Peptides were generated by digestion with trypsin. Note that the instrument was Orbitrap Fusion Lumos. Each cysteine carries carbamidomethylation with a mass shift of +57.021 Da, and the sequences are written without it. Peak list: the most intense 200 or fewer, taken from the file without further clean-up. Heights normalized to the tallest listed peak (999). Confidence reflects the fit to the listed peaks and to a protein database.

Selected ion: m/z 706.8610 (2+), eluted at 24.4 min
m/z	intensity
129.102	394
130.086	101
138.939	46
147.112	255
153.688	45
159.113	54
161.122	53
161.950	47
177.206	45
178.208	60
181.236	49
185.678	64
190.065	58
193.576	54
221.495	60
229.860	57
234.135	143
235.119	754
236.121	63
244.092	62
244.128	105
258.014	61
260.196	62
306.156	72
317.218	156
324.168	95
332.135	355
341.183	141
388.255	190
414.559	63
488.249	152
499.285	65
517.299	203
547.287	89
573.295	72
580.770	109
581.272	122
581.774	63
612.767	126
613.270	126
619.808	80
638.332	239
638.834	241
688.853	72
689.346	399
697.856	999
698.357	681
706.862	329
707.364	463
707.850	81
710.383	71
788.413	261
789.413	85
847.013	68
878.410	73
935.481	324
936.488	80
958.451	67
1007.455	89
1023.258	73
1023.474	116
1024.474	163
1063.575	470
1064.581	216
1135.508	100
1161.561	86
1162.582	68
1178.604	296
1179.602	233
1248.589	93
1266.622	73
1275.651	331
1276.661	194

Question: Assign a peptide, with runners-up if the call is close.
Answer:
* HPDKFVGDEAGLK: 99%

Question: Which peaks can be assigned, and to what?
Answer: 129.102 is y1-H2O, 130.086 is y1-NH3, 147.112 is y1, 235.119 is b2, 236.121 is b2 isotope, 244.128 is internal-DK, 260.196 is y2, 317.218 is y3, 332.135 is b3-H2O, 341.183 is internal-PDK, 388.255 is y4, 488.249 is internal-PDKF, 499.285 is y5-H2O, 517.299 is y5, 638.332 is y12(2+), 638.834 is y12(2+) isotope, 689.346 is y7, 697.856 is precursor-H2O(2+), 698.357 is precursor-H2O(2+) isotope, 706.862 is precursor(2+), 707.364 is precursor(2+) isotope, 788.413 is y8, 789.413 is y8 isotope, 878.410 is b8-H2O, 935.481 is y9, 936.488 is y9 isotope, 1007.455 is b9-H2O, 1063.575 is y10, 1064.581 is y10 isotope, 1135.508 is b11-H2O, 1178.604 is y11, 1179.602 is y11 isotope, 1248.589 is b12-H2O, 1275.651 is y12, 1276.661 is y12 isotope

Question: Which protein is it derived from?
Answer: Heat shock protein DnaJ domain protein (Fjoh_4342, A5FBR5), residues 34 to 46.

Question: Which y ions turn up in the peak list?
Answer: y1, y2, y3, y4, y5, y7, y8, y9, y10, y11 and y12.

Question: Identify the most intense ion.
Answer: The peak at m/z 697.856 is precursor-H2O(2+): the whole peptide after loss of water.

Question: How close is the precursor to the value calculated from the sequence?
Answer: Theoretical m/z 706.8621; mass error -1.5 ppm.